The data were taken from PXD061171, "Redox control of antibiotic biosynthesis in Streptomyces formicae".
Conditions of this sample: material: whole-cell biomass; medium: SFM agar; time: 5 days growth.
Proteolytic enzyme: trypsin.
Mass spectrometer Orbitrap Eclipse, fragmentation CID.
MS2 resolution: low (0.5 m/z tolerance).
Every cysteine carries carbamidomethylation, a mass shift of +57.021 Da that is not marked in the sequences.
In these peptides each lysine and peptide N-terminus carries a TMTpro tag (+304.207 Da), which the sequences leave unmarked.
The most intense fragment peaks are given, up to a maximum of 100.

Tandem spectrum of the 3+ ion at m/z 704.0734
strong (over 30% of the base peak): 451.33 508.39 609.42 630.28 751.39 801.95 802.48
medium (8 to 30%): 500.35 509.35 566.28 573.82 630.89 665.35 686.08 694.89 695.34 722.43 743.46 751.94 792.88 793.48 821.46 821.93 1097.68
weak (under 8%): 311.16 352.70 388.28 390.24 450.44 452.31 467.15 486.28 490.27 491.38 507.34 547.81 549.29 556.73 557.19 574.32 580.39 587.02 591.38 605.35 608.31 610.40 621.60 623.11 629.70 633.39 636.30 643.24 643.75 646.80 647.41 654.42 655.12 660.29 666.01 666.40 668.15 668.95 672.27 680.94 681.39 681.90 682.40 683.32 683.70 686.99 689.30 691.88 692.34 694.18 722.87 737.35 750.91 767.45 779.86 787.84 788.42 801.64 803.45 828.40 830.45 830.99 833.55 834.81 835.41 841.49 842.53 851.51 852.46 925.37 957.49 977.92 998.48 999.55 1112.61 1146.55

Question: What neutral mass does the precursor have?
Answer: 2109.198 Da = 3 × (m/z − 1.00728).

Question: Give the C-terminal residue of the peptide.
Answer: Lysine, symbol K.

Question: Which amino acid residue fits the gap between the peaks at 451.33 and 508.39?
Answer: The gap equals 57.06 and corresponds to glycine (G), which has a residue mass of 57.02.

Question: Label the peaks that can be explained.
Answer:
ion	m/z
y1	451.33
y2	508.39
y3	609.42
y4	722.43
y5	851.51
b6	999.55
b6 2+	500.35
b7	1146.55
b7 2+	573.82
b8 2+	630.28
b9 2+	694.89
b10 2+	751.39
b11 2+	801.95
b9-H2O 2+	686.08
b11-H2O 2+	792.88
b12-H2O 2+	821.46
y1 M+1	452.31
y2 M+1	509.35
y3 M+1	610.40
y5 M+1	852.46

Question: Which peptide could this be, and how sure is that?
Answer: HTLEDVFLELTGK
Assignment confidence: firm, 99%
Alternative assignments: n/a

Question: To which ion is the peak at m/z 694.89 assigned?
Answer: The peak at m/z 694.89 is the ion b9 2+, which here means the first 9 residues (HTLEDVFLE), charge 2+.

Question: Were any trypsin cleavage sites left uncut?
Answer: It has none.

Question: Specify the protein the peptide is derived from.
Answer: ABC-type xenobiotic transporter (KY5_1850, A0A291Q5Q5), residues 291 to 303.